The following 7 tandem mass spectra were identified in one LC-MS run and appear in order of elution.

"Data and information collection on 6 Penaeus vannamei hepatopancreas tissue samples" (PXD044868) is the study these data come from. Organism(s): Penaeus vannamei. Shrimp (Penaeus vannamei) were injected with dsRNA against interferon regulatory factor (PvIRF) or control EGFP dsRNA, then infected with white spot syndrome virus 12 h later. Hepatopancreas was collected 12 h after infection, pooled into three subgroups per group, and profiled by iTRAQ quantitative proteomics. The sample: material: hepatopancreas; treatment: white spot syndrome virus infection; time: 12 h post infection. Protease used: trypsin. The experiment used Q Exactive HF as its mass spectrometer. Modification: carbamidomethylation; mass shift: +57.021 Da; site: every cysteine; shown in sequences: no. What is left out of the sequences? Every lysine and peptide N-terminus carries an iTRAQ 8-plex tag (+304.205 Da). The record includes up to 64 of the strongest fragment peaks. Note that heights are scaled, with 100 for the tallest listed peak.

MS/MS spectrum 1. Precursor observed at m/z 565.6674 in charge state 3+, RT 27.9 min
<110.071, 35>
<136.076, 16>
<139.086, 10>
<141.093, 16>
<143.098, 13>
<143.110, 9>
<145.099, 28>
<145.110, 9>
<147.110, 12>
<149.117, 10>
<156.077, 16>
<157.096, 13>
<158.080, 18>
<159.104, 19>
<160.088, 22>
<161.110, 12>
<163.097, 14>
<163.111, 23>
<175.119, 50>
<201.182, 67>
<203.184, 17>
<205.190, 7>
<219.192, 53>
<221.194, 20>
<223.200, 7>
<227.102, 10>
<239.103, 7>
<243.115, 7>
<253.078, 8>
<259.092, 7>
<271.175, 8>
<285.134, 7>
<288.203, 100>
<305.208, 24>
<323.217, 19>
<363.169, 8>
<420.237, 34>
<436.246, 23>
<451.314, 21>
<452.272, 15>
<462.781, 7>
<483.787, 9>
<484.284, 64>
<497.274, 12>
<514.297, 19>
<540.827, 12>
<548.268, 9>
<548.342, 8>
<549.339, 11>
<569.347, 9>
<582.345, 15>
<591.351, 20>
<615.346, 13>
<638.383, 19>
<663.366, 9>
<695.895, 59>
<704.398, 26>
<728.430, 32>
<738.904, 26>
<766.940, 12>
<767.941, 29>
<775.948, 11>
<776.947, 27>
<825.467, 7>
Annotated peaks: 175.119: y1, 288.203: y2, 514.297: y4, 615.346: y5, 728.430: y6, 638.383: y8(2+), 420.237: b1, 484.284: b3(2+), 540.827: b4(2+), 591.351: b5(2+), 704.398: b7(2+), 271.175: y2-NH3, 497.274: y4-NH3, 582.345: b5-H2O(2+), 695.895: b7-NH3(2+)
Leading candidate: DKDITPEIR, probability 99%

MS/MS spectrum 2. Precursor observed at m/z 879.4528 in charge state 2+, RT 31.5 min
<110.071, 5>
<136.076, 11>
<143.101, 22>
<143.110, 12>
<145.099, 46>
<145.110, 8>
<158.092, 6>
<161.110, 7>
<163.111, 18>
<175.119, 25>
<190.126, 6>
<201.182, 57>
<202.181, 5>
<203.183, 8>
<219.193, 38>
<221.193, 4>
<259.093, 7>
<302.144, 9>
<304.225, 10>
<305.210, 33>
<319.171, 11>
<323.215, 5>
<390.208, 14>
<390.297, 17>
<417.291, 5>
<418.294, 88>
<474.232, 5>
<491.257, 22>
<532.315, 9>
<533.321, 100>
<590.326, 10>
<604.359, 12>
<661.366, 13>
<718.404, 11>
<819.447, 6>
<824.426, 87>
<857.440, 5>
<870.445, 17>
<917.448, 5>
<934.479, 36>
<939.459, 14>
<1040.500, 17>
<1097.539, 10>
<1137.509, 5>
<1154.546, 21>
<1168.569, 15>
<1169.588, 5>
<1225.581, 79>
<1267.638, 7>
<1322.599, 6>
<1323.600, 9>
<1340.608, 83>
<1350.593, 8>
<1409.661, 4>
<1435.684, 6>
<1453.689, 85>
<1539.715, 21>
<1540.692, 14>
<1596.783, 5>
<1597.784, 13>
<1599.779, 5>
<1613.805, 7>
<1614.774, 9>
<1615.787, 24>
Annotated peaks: 175.119: y1, 319.171: y3, 390.208: y4, 491.257: y5, 590.326: y6, 661.366: y7, 824.426: y8, 939.459: y9, 1040.500: y10, 1154.546: y11, 1225.581: y12, 1340.608: y13, 418.294: b1, 533.321: b2, 604.359: b3, 718.404: b4, 819.447: b5, 934.479: b6, 1097.539: b7, 1168.569: b8, 1267.638: b9, 158.092: y1-NH3, 302.144: y3-NH3, 474.232: y5-NH3, 1137.509: y11-NH3, 1322.599: y13-H2O, 1323.600: y13-NH3, 917.448: b6-NH3, 390.297: a1, 870.445: p-H2O(2+), 136.076: imm(Y), 305.210: tag ion
Leading candidate: IDANTDYAVTAGSR, probability 99%

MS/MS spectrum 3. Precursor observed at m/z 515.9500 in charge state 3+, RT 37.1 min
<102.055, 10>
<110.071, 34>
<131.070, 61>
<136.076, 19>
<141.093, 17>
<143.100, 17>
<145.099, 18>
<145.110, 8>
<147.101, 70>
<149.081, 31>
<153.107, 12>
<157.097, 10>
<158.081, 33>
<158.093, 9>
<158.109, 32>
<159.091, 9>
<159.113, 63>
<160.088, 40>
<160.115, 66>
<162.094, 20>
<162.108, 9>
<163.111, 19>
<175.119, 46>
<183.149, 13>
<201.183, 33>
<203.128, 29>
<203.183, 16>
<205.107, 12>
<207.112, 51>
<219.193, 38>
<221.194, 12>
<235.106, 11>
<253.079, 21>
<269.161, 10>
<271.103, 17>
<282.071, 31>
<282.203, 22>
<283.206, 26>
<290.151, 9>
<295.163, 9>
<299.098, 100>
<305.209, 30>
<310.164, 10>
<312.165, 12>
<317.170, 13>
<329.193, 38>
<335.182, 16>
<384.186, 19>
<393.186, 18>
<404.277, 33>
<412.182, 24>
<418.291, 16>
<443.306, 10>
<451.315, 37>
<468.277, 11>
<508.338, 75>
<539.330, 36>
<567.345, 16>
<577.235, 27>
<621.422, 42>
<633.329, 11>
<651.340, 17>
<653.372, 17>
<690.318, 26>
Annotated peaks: 175.119: y1, 329.193: y3, 539.330: y5, 653.372: y6, 404.277: b1, 651.340: b3, 158.093: y1-NH3, 312.165: y3-NH3, 633.329: b3-H2O, 102.055: imm(E)
Leading candidate: VCSLENPIPGR, probability 90%

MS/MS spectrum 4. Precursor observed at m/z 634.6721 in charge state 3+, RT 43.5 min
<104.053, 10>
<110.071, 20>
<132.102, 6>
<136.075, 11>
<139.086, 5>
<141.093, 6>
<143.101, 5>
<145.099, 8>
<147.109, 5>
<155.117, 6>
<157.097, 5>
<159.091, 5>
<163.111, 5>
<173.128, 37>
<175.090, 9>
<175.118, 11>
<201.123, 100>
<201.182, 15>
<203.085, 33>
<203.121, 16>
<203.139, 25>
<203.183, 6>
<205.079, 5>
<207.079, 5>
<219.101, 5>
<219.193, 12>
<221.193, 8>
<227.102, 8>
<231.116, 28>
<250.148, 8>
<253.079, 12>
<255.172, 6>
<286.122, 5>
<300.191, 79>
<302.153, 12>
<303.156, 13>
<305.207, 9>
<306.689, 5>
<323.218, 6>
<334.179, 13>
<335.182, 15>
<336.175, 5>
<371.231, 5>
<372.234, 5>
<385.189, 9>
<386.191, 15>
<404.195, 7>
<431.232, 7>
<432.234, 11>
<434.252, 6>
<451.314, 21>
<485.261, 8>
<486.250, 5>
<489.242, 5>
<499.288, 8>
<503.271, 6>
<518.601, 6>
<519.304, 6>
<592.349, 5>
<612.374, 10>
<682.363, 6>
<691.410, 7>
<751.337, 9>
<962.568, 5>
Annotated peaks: 175.118: y1, 489.242: y4, 751.337: y6, 499.288: b2, 250.148: b2(2+), 612.374: b3, 306.689: b3(2+), 691.410: b4-H2O, 110.071: imm(H)
Leading candidate: HGLPELTVFDEQGR, probability 90%

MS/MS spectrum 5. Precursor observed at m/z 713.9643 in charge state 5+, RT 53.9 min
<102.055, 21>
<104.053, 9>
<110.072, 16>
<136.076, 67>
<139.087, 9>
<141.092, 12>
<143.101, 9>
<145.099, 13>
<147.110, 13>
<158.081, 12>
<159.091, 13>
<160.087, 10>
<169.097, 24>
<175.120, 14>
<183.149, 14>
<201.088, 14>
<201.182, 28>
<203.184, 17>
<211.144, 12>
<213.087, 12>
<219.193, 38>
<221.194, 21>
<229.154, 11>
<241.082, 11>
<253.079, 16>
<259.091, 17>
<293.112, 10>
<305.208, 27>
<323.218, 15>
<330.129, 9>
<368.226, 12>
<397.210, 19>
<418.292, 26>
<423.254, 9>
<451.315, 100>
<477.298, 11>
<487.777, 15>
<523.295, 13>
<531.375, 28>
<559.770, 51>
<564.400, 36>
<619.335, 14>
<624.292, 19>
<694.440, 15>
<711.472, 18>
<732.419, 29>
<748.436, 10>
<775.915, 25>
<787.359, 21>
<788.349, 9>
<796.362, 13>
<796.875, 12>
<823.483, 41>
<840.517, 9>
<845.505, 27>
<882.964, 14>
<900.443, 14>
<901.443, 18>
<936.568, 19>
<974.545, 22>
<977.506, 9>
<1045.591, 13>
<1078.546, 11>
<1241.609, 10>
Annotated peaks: 175.120: y1, 559.770: y9(2+), 796.362: y13(2+), 901.443: y15(2+), 477.298: b3(2+), 775.915: b8(2+), 882.964: b10(2+), 787.359: y13-H2O(2+), 936.568: b3-NH3, 102.055: imm(E), 104.053: imm(M)
Leading candidate: KTDFSTFDVDPIMNLDPFGDQENRR, probability 90%

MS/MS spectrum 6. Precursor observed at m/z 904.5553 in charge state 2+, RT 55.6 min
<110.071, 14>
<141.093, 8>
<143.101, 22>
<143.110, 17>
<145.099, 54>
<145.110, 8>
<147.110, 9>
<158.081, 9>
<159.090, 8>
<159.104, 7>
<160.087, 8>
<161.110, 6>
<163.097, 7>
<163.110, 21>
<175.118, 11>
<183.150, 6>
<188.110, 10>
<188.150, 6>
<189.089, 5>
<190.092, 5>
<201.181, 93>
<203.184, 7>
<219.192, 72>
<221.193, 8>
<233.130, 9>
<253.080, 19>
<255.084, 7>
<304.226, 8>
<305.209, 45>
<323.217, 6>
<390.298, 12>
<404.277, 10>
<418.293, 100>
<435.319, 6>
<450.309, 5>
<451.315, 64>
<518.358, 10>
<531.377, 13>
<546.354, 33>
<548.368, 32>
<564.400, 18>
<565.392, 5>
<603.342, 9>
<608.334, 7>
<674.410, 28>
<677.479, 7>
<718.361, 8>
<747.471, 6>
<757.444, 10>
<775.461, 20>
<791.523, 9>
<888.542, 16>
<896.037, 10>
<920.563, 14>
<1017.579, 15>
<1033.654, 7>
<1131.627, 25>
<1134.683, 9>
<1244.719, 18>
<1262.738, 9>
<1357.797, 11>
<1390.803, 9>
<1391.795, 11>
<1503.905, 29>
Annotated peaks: 451.315: y1, 564.400: y2, 677.479: y3, 791.523: y4, 920.563: y5, 1033.654: y6, 1134.683: y7, 1262.738: y8, 1390.803: y9, 418.293: b1, 546.354: b2, 674.410: b3, 775.461: b4, 888.542: b5, 1017.579: b6, 1131.627: b7, 1244.719: b8, 1357.797: b9, 757.444: b4-H2O, 390.298: a1, 518.358: a2, 896.037: p-NH3(2+), 305.209: tag ion, 1391.795: y9 isotope
Leading candidate: LQQTIENLLK, probability 99%

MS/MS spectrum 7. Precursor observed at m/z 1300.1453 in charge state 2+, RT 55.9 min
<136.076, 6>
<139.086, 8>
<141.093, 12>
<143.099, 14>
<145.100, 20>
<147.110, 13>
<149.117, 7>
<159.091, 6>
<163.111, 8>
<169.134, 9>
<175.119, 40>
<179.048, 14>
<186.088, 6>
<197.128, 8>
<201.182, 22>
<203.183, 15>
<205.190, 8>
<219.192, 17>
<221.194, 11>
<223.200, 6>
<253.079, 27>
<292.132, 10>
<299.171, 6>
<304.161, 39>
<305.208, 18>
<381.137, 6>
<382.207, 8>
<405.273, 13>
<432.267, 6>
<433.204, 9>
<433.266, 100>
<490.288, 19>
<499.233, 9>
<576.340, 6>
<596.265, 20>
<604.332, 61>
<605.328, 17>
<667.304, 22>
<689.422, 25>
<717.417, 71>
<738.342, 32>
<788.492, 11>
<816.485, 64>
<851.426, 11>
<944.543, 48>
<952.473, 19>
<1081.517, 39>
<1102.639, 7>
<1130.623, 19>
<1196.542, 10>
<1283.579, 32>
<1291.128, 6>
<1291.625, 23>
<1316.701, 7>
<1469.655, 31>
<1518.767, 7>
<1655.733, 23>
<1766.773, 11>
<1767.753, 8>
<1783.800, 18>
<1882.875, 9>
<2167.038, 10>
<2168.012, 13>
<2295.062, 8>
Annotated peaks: 175.119: y1, 304.161: y2, 433.204: y3, 596.265: y4, 667.304: y5, 738.342: y6, 851.426: y7, 952.473: y8, 1081.517: y9, 1196.542: y10, 1283.579: y11, 1469.655: y12, 1655.733: y13, 1783.800: y14, 1882.875: y15, 433.266: b1, 490.288: b2, 604.332: b3, 717.417: b4, 816.485: b5, 944.543: b6, 1130.623: b7, 1316.701: b8, 1518.767: b10, 1766.773: y14-NH3, 405.273: a1, 576.340: a3, 689.422: a4, 788.492: a5, 1291.128: p-H2O(2+), 1291.625: p-NH3(2+), 136.076: imm(Y), 159.091: imm(W)
Leading candidate: QGNLVQWWSDETIAAYEER, probability 99%